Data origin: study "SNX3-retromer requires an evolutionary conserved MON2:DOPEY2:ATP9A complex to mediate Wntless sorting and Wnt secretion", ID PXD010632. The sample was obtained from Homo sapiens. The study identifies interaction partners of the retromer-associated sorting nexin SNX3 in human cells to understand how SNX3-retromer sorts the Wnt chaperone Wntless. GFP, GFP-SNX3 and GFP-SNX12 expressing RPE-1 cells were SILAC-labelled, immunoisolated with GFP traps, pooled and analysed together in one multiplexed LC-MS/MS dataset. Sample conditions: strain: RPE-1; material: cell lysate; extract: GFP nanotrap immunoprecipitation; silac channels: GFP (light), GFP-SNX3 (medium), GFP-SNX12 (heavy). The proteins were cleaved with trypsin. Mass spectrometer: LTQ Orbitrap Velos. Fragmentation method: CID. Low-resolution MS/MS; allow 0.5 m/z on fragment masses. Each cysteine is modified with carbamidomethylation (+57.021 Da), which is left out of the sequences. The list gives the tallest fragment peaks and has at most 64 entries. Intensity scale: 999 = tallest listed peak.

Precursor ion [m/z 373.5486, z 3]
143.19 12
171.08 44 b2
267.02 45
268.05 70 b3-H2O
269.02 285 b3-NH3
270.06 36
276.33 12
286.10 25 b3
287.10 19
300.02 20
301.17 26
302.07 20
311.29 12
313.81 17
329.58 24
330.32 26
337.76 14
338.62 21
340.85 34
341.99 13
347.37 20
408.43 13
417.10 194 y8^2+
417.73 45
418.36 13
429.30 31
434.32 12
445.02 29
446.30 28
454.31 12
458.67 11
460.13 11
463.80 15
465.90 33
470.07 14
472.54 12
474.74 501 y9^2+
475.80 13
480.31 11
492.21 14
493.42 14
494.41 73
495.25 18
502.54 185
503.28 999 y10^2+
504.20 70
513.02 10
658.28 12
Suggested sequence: LGDSSGPALK[+8.0142]R[+10.0083] (0.99)
Error: +2.6 ppm
Intensity explained: 66%
Organism: Homo sapiens
Measured neutral mass: 1117.624 Da
Order taken from the database: S4-R11